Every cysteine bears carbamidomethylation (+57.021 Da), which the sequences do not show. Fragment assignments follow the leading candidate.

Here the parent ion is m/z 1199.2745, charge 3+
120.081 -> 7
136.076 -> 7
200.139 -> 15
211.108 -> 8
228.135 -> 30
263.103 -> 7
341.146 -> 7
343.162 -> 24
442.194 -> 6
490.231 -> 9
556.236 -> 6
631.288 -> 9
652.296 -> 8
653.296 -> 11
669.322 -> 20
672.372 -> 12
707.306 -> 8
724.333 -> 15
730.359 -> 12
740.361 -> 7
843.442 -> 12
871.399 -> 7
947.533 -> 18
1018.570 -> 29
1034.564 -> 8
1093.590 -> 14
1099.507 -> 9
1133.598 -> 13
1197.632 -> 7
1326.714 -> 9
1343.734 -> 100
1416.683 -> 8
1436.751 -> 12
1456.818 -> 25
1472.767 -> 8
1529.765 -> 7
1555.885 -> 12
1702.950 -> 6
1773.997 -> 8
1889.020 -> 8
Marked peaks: none
Candidate sequences: unknown

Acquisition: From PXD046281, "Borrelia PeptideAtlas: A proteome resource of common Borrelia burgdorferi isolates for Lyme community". Sampled organism(s): Borreliella burgdorferi. Sample conditions: run type: fraction series; strain: B31-5A4; extract: total proteome, high pH reversed-phase fractionation; fraction: fraction 9.